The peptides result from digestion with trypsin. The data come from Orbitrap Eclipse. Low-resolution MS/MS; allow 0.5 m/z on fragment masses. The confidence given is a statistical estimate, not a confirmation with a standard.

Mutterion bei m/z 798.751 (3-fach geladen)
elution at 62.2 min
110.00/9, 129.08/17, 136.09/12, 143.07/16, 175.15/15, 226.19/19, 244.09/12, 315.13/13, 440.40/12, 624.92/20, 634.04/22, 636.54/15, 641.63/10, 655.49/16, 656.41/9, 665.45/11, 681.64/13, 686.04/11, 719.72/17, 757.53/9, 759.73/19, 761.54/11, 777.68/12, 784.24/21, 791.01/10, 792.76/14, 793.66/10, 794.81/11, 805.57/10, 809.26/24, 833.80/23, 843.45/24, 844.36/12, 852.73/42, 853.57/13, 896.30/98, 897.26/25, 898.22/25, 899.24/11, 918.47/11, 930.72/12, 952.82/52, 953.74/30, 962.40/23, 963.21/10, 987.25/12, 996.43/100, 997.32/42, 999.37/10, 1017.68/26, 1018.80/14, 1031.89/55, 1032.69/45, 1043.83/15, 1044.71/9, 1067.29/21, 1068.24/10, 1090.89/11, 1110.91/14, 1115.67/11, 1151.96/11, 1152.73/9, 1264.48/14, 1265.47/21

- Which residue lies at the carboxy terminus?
  Arginine, i.e. R.

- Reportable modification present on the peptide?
  No, there is none to report.

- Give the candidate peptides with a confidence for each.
  SSSAASLSSVFVRPSSAQASQLAR 99%

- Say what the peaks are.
  y11 at 1115.67 | y12++ at 636.54 | y13++ at 686.04 | y14++ at 759.73 | y15++ at 809.26 | y16++ at 852.73 | y17++ at 896.30 | y18++ at 952.82 | y19++ at 996.43 | y20++ at 1031.89 | y21++ at 1067.29 | b4-H2O at 315.13 | y1 or b2 at 175.15 | b3-H2O or y4++ at 244.09 | y22++ or b23++ at 1110.91 | p-H2O+++ at 792.76

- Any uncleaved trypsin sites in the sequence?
  Count: 0.

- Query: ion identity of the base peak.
  Ion: y19++. m/z: 996.43. Corresponds to the last 19 residues (SLSSVFVRPSSAQASQLAR), charge 2+.

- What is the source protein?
  Uncharacterized protein (TGME49_292975, A0A125YQR9), residues 334 to 357.

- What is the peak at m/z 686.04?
  m/z 686.04 is labelled y13++, which refers to the last 13 residues (VRPSSAQASQLAR), charge 2+.